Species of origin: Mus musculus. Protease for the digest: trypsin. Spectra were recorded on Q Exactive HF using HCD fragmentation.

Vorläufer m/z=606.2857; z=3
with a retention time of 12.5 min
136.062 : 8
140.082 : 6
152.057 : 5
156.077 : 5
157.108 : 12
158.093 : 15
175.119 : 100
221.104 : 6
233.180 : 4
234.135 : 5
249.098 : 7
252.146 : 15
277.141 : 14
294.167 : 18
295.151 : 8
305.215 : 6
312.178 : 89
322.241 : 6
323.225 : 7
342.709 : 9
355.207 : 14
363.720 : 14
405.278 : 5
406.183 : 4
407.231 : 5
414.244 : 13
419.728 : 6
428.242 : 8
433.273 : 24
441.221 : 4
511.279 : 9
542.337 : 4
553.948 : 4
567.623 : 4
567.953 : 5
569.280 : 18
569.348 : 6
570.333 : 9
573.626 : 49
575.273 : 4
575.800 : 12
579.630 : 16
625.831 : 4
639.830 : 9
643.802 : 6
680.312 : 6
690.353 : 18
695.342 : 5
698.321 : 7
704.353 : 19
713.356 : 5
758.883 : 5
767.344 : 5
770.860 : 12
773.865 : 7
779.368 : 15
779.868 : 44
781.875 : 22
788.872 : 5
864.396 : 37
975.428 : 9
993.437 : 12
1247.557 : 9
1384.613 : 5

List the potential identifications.
[+304.2071]-QHREPS[+79.9663]EQEHR
Conf.: 0.99
Other possibilities: -

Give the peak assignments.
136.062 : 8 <?>
140.082 : 6 <?>
152.057 : 5 <?>
156.077 : 5 <?>
157.108 : 12 <y1-H2O>
158.093 : 15 <y1-NH3>
175.119 : 100 <y1>
221.104 : 6 <?>
233.180 : 4 <?>
234.135 : 5 <?>
249.098 : 7 <?>
252.146 : 15 <?>
277.141 : 14 <?>
294.167 : 18 <y2-H2O>
295.151 : 8 <y2-NH3>
305.215 : 6 <whole tag>
312.178 : 89 <y2>
322.241 : 6 <?>
323.225 : 7 <?>
342.709 : 9 <?>
355.207 : 14 <b3-NH3^2+>
363.720 : 14 <b3^2+>
405.278 : 5 <a1>
406.183 : 4 <?>
407.231 : 5 <?>
414.244 : 13 <?>
419.728 : 6 <b4-NH3^2+>
428.242 : 8 <b4^2+>
433.273 : 24 <b1>
441.221 : 4 <y3>
511.279 : 9 <b6-H3PO4^2+>
542.337 : 4 <a2>
553.948 : 4 <?>
567.623 : 4 <?>
567.953 : 5 <?>
569.280 : 18 <y4>
569.348 : 6 <?>
570.333 : 9 <b2>
573.626 : 49 <precursor-H3PO4^3+>
575.273 : 4 <y9-H3PO4^2+>
575.800 : 12 <b7-H3PO4^2+>
579.630 : 16 <?>
625.831 : 4 <?>
639.830 : 9 <b8-H3PO4^2+>
643.802 : 6 <y10-H3PO4^2+>
680.312 : 6 <y5-H2O>
690.353 : 18 <?>
695.342 : 5 <?>
698.321 : 7 <y5>
704.353 : 19 <b9-H3PO4^2+>
713.356 : 5 <?>
758.883 : 5 <?>
767.344 : 5 <y6-H3PO4>
770.860 : 12 <?>
773.865 : 7 <?>
779.368 : 15 <?>
779.868 : 44 <?>
781.875 : 22 <?>
788.872 : 5 <?>
864.396 : 37 <y7-H3PO4>
975.428 : 9 <?>
993.437 : 12 <y8-H3PO4>
1247.557 : 9 <?>
1384.613 : 5 <?>

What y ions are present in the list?
y1, y2, y3, y4 and y5.

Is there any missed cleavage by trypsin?
Yes, 1: after R3.

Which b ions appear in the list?
b1, b2, b3 and b4.

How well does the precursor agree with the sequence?
We calculate m/z 606.2852, so the error is +0.8 ppm.